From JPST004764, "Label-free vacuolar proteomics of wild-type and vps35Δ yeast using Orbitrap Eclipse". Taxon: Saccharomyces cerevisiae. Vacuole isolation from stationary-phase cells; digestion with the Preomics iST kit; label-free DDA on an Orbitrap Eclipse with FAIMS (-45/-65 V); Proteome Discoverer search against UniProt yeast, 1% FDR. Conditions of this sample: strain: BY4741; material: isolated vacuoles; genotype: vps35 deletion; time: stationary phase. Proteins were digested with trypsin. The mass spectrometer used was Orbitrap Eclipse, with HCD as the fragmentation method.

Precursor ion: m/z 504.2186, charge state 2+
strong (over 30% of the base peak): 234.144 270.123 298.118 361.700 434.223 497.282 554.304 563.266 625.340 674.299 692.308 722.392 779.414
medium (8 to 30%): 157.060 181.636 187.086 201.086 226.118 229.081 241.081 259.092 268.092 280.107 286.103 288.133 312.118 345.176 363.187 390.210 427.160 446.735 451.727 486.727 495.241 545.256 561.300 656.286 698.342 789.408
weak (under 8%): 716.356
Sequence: EWEEAESK (confidence 0.99)
PTMs: none | Calculated mass: 1006.4244 Da | Precursor error: -1.7 ppm | Matched intensity: 40% | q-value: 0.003 | From protein: Restriction of telomere capping protein 5 (RTC5, Q12108) | Location: 528-535 | Observed mass: 1006.423 Da | Specificity: one end was not made by the enzyme | Order taken from the database: E1-W2, S7-K8
Marked peaks:
ion	m/z
y_2	234.144
a_2	288.133
b_2-18	298.118
y_3-18	345.176
y_3	363.187
b_3-18	427.160
y_4	434.223
y_5-18	545.256
y_5	563.266
y_6-18	674.299
y_6	692.308